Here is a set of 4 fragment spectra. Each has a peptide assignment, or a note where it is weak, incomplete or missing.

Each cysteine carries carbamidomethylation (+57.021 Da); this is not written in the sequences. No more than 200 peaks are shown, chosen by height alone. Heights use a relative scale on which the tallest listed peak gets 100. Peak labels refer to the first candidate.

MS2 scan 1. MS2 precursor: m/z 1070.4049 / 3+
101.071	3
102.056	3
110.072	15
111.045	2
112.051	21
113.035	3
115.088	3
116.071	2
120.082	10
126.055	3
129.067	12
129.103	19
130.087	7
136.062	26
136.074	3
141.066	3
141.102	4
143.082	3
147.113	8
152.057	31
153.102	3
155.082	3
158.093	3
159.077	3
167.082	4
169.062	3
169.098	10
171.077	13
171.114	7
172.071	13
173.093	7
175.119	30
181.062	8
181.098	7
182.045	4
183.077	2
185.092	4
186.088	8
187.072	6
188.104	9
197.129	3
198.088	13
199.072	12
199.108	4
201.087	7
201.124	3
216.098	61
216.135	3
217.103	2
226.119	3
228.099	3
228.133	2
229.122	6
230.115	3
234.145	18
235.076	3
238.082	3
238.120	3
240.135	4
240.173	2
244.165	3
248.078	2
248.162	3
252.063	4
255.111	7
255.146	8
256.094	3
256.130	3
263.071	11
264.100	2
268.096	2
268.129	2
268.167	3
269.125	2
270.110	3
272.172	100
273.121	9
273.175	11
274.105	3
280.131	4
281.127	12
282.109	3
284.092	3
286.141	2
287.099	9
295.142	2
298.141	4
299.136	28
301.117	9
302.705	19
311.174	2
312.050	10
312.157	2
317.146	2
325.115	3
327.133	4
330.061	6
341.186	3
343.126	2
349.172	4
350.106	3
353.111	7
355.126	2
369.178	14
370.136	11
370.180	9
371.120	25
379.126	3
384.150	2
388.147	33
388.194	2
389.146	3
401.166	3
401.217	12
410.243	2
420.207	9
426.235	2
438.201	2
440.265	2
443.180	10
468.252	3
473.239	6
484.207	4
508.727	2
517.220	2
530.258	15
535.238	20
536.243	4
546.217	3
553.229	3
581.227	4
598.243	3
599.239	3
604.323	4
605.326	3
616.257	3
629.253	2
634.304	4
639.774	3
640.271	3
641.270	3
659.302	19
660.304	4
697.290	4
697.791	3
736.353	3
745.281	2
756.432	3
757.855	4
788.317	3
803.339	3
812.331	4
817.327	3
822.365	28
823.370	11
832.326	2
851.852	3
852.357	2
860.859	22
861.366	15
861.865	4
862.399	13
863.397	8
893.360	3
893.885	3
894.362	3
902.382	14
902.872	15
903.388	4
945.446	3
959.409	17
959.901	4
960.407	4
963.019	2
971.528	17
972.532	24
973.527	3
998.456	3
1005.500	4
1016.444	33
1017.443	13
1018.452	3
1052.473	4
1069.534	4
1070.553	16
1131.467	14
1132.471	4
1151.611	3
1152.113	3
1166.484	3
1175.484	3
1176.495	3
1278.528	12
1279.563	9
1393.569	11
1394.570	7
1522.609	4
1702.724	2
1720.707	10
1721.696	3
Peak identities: imm E (102.056); imm H (110.072); imm F (120.082); imm Y (136.074); SA-H2O internal (141.066); y1-NH3+ (158.093); SA internal (159.077); PT-CO internal (171.114); NG internal (172.071); y1+ (175.119); PT-H2O internal (181.098); AN internal (186.088); AD internal (187.072); a2+ (188.104); b2-H2O+ (198.088); b2-NH3+ (199.072); PT internal (199.108); DI-CO internal (201.124); b2+ (216.098); b2+ M+1 (217.103); DI internal (229.122); M[+15.9949]S internal (235.076); b3-H2O+ (255.111); y2-NH3+ (255.146); b3-NH3+ (256.094); DM[+15.9949] internal (263.071); y2+ (272.172); b3+ (273.121); y2+ M+1 (273.175); SAD internal (274.105); GDI internal (286.141); NGD internal (287.099); DAN internal (301.117); DM[+15.9949]S internal (350.106); b4-H2O+ (370.136); b4-NH3+ (371.120); b4+ (388.147); b4+ M+1 (389.146); GDID internal (401.166); y3+ (401.217); PTED internal (443.180); b5-NH3+ (484.207); y8++ (508.727); y4+ (530.258); b6-H2O+ (598.243); b6+ (616.257); y10++ (639.774); y10++ M+1 (640.271); y5+ (659.302); y5+ M+1 (660.304); y11++ (697.290); y11++ M+1 (697.791); b7-H2O+ (745.281); y13++ (812.331); y6+ (822.365); y6+ M+1 (823.370); y14-H2O++ (851.852); y14-H2O++ M+1 (852.357); y14++ (860.859); y14++ M+1 (861.366); y14++ M+2 (861.865); y15-H3PO4++ (902.382); y15-H3PO4++ M+1 (902.872); y15-H3PO4++ M+2 (903.388); y8+ (1016.444); y8+ M+1 (1017.443); y8+ M+2 (1018.452); y9+ (1131.467); y9+ M+1 (1132.471); y11+ (1393.569); y11+ M+1 (1394.570); y12+ (1522.609); y14+ (1720.707); y14+ M+1 (1721.696)
Rank 1: TNGDIDM[+15.9949]SSADANT[+79.9663]PTEDFDGHYEEEPR
Conf.: 0.85
Other contenders: TNGDIDM[+15.9949]S[+79.9663]SADANTPTEDFDGHYEEEPR, probability 0.05; TNGDIDM[+15.9949]SS[+79.9663]ADANTPTEDFDGHYEEEPR, probability 0.05
Localization is not certain.
Modified residues: oxidation on M7 and phosphorylation on T14
Formula: C127H186N35O59PS
Calculated monoisotopic mass: 3208.2088 Da
Precursor mass error: -5.0 ppm
Intensity explained: 52%

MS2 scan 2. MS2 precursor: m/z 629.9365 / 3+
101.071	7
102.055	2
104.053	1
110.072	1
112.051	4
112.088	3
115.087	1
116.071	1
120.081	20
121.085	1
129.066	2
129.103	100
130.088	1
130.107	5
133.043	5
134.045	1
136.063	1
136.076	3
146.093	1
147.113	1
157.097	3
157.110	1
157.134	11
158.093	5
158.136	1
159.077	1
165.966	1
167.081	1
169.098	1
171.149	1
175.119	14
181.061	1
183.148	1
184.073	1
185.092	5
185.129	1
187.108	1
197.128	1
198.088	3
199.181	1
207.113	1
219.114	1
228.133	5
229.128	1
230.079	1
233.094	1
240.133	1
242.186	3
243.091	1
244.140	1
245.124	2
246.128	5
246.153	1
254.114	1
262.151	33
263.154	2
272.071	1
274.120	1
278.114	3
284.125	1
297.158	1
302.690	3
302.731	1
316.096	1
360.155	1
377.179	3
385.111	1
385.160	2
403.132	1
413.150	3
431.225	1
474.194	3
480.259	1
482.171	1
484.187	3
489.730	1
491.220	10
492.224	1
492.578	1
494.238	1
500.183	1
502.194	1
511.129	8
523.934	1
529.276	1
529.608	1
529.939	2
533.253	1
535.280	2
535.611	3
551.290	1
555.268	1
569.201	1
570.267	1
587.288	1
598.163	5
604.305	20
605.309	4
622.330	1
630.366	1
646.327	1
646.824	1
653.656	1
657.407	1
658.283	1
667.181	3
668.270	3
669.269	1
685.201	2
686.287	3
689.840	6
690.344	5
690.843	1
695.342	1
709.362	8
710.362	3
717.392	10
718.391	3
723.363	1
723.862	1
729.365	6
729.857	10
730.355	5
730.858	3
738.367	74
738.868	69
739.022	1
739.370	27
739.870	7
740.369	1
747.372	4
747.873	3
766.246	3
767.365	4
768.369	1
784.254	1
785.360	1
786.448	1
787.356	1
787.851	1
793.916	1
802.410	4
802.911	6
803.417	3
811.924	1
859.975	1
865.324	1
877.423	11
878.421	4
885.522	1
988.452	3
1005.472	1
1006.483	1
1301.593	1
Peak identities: imm Q (101.071); imm M (104.053); imm R-NH3 (112.088); imm C(cam) (133.043); imm C(cam) M+1 (134.045); a2+ (157.097); y1-H2O+ (157.110); y1-NH3+ (158.093); b2-H2O+ (167.081); y1+ (175.119); b2+ (185.092); y2-H2O+ (244.140); y2-NH3+ (245.124); b3-H3PO4+ (254.114); y2+ (262.151); y2+ M+1 (263.154); y3-NH3+ (360.155); y3+ (377.179); b4-H3PO4+ (385.160); y4-NH3+ (474.194); y4+ (491.220); y4+ M+1 (492.224); y8-H2O++ (494.238); b5-H3PO4+ (500.183); PS[+79.9663]MD internal (511.129); b5+ (598.163); y5+ (604.305); y5+ M+1 (605.309); b6-H2O+ (667.181); b7-H3PO4+ (686.287); y6+ (717.392); y6+ M+1 (718.391); b7-H2O+ (766.246); b7+ (784.254); b8-H3PO4+ (785.360); b8-H2O+ (865.324); y7+ (877.423); y7+ M+1 (878.421); y8-NH3+ (988.452); y8+ (1005.472); y8+ M+1 (1006.483)
Rank 1: SPS[+79.9663]MDSVVQCLLNDSR
Conf.: 0.65
Other contenders: S[+79.9663]PSMDSVVQCLLNDSR, probability 0.30
Localization is not certain.

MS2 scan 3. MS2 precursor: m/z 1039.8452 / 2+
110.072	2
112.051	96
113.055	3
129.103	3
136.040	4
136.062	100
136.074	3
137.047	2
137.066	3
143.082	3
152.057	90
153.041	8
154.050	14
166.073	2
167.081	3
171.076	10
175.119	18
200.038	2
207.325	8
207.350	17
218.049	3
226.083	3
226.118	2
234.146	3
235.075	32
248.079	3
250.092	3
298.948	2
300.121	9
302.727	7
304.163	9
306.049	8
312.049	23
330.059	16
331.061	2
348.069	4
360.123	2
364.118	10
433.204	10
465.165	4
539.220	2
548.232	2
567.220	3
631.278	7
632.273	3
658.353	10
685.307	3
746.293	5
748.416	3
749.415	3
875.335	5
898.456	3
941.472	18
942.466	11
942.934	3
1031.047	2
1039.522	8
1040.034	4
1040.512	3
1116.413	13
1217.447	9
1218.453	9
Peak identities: none made
Rank 1: no confident match

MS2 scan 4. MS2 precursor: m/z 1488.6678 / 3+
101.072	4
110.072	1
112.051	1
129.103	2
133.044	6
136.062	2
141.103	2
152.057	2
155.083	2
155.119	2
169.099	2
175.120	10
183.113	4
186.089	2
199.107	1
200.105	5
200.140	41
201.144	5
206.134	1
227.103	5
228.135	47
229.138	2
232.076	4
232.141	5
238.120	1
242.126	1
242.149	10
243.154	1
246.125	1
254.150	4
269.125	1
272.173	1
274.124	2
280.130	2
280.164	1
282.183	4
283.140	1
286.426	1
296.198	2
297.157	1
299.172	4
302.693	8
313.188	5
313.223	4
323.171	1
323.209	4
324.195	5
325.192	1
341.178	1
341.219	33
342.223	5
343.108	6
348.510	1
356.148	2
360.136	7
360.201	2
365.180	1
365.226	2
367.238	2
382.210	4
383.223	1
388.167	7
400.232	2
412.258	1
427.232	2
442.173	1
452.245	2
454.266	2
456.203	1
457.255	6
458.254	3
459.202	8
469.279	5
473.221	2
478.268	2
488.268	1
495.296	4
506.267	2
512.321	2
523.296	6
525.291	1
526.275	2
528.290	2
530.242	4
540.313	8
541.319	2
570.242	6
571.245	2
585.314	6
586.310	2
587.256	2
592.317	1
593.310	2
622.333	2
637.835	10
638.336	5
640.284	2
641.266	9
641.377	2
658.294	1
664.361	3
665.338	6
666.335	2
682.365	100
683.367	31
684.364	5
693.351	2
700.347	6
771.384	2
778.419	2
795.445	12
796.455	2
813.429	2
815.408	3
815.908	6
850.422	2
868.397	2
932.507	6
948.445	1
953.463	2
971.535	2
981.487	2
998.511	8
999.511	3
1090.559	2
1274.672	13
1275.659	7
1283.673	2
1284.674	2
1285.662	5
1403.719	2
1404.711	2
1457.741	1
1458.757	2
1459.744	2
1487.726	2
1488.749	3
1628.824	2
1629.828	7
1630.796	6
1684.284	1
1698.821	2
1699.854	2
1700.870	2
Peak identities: none made
Rank 1: unassigned

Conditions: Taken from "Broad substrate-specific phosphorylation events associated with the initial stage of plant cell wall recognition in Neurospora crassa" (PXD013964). The sample was taken from Neurospora crassa. Acquisition was done on Q Exactive.